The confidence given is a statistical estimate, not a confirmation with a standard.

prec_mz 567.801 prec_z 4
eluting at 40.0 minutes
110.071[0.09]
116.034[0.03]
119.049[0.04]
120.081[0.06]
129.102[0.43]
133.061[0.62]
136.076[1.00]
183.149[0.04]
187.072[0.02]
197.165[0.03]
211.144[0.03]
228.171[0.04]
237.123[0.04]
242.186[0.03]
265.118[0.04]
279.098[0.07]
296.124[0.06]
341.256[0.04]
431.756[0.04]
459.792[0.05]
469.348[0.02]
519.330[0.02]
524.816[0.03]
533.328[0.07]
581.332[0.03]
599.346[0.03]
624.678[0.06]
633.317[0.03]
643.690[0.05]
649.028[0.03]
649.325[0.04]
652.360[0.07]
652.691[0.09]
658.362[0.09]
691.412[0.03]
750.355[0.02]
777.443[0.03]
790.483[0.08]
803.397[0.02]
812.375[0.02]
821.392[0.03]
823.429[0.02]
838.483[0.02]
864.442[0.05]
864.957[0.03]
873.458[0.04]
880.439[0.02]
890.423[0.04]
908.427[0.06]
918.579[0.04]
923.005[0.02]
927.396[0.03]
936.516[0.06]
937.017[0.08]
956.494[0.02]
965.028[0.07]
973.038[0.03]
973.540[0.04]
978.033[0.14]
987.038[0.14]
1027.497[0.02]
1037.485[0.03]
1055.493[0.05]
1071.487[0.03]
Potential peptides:
1) KVIKSYAKFSATPRYMTYN (99%)
Intensity explained: 62% | Protein's organism: Homo sapiens | Observed mass: 2267.175 Da
Ion assignments:
110.071[0.09] unknown
116.034[0.03] y1-NH3
119.049[0.04] unknown
120.081[0.06] imm F
129.102[0.43] unknown
133.061[0.62] y1
136.076[1.00] imm Y
183.149[0.04] unknown
187.072[0.02] unknown
197.165[0.03] unknown
211.144[0.03] b2-NH3
228.171[0.04] b2
237.123[0.04] int. TY-CO
242.186[0.03] int. IK
265.118[0.04] int. TY
279.098[0.07] y2-NH3
296.124[0.06] y2
341.256[0.04] b3
431.756[0.04] unknown
459.792[0.05] b8++
469.348[0.02] b4
519.330[0.02] unknown
524.816[0.03] b9-NH3++
533.328[0.07] b9++
581.332[0.03] unknown
599.346[0.03] unknown
624.678[0.06] b16+++
633.317[0.03] unknown
643.690[0.05] unknown
649.028[0.03] unknown
649.325[0.04] unknown
652.360[0.07] unknown
652.691[0.09] unknown
658.362[0.09] b17+++
691.412[0.03] unknown
750.355[0.02] unknown
777.443[0.03] unknown
790.483[0.08] b7
803.397[0.02] unknown
812.375[0.02] int. PRYMTY
821.392[0.03] unknown
823.429[0.02] unknown
838.483[0.02] unknown
864.442[0.05] unknown
864.957[0.03] unknown
873.458[0.04] unknown
880.439[0.02] unknown
890.423[0.04] unknown
908.427[0.06] unknown
918.579[0.04] b8
923.005[0.02] unknown
927.396[0.03] y7-NH3
936.516[0.06] b16++
937.017[0.08] b16++ 13C
956.494[0.02] unknown
965.028[0.07] unknown
973.038[0.03] unknown
973.540[0.04] unknown
978.033[0.14] b17-H2O++
987.038[0.14] b17++
1027.497[0.02] unknown
1037.485[0.03] unknown
1055.493[0.05] unknown
1071.487[0.03] unknown

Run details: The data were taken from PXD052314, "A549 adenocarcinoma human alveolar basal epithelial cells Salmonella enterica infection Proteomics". The study's record names Escherichia coli and Homo sapiens. Conditions of this sample: strain: A549; material: cells. Note that the peptides were measured with no protease digestion. Instrument and fragmentation method: Orbitrap Exploris 480, HCD.